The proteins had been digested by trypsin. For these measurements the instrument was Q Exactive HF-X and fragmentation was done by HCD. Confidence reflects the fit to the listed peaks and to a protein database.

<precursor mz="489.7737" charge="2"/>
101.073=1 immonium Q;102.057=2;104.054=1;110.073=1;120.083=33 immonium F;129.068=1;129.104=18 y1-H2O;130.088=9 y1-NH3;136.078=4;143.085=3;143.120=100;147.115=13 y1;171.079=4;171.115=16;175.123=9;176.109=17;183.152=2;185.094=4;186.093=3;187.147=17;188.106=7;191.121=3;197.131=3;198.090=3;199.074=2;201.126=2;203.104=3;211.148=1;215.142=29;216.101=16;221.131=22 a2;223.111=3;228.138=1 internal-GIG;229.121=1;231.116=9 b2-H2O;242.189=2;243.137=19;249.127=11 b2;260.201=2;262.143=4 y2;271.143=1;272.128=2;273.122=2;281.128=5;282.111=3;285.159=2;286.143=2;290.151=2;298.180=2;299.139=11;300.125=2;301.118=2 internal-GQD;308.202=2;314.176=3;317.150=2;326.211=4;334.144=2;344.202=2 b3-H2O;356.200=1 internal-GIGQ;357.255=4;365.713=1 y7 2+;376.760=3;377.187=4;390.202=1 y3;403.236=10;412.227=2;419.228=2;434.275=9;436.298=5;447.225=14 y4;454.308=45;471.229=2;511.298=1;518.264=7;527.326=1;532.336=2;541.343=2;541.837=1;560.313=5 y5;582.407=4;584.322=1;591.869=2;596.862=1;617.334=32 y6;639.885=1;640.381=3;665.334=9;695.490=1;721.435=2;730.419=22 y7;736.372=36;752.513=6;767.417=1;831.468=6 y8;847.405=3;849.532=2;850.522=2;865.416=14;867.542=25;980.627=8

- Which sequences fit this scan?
  * FTIGIGQDK - 0.99
Looks chimeric with: IEAFDIDR, charge 2, m/z 489.75; its peaks: 175.123 -> y1 | 243.137 -> b2 | 290.151 -> y2 | 314.176 -> b3 | 403.236 -> y3 | 518.264 -> y4 | 665.334 -> y5 | 736.372 -> y6 | 865.416 -> y7